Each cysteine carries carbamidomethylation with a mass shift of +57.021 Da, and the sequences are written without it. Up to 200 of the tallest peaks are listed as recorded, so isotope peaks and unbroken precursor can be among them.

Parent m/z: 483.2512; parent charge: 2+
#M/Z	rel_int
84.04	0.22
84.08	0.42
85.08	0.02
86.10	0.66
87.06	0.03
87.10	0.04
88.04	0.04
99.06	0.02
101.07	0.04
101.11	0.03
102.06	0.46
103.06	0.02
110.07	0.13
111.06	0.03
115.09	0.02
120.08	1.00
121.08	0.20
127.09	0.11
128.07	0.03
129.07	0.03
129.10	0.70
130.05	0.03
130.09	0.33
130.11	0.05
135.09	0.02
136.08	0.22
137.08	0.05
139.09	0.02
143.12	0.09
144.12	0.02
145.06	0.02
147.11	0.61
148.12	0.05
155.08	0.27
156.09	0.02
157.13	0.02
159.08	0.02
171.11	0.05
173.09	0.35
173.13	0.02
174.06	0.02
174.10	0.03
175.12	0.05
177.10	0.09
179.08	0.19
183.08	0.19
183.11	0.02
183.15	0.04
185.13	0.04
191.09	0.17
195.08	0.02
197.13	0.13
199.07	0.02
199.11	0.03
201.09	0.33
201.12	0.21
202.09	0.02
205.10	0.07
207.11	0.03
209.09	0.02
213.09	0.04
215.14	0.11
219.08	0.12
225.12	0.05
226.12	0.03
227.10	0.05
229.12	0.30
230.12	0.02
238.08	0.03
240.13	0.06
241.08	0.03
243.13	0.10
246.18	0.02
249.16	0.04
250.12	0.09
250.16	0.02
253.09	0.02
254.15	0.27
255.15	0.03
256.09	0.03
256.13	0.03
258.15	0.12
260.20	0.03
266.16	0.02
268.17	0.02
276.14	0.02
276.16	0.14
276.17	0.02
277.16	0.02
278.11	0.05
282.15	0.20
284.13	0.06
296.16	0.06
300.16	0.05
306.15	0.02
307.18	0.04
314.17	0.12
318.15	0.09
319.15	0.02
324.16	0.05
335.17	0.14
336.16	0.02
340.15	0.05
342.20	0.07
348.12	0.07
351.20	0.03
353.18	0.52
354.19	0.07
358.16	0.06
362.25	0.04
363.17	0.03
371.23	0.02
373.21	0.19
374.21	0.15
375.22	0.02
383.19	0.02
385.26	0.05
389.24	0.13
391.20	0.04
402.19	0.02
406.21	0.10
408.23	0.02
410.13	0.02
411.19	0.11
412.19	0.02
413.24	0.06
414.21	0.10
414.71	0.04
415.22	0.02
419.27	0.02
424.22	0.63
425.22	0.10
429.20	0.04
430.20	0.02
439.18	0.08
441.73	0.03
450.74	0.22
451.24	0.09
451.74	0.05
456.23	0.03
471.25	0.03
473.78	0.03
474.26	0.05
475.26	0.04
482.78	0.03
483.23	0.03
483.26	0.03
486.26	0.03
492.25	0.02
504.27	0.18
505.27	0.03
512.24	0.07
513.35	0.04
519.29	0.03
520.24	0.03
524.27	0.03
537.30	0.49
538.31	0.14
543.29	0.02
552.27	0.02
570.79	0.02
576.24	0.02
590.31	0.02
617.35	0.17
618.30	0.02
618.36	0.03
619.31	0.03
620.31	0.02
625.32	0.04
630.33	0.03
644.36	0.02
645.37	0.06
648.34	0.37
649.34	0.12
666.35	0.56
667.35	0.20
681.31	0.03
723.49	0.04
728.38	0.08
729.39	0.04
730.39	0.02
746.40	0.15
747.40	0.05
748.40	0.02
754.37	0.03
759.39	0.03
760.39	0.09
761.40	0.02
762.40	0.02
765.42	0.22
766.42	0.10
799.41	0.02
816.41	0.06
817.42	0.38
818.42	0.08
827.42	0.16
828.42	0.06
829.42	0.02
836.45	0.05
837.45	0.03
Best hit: (ac)-GTIN(deam)NLYK [highly likely]; alternatively (ac)-GTIN(deam)LNYK [less likely]
PTMs: acetylation on the N-terminus and deamidation on N4 | Molecular formula: C43H68N10O15 | Precursor mass error: +1.3 ppm | Matched intensity: 29% | Backbone bonds with an ion: 4 of 7
What each peak is (first sequence): K-NH3 immonium at 84.08 | K-NH3 immonium 13C at 85.08 | L/I immonium at 86.10 | N immonium at 87.06 | L/I immonium 13C at 87.10 | K immonium at 101.11 | y1-H2O at 129.10 | y1-NH3 at 130.09 | y1-H2O 13C at 130.11 | Y immonium at 136.08 | Y immonium 13C at 137.08 | y1 at 147.11 | y1 13C at 148.12 | a2 at 173.09 | a2 13C at 174.10 | b2-H2O at 183.08 | b2 at 201.09 | b2 13C at 202.09 | b3-H2O at 296.16 | b3 at 314.17 | int(NLY) at 391.20 | b4-H2O at 411.19 | b4-H2O 13C at 412.19 | b4 at 429.20 | b4 13C at 430.20 | y4-H2O at 519.29 | y4 at 537.30 | y4 13C at 538.31 | y6 at 765.42 | y6 13C at 766.42

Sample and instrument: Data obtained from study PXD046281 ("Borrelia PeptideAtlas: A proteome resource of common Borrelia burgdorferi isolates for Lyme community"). In terms of species, the sample is from Borreliella burgdorferi. Sample details: run type: fraction series; strain: B31-5A4; extract: total proteome, high pH reversed-phase fractionation; fraction: fraction 11.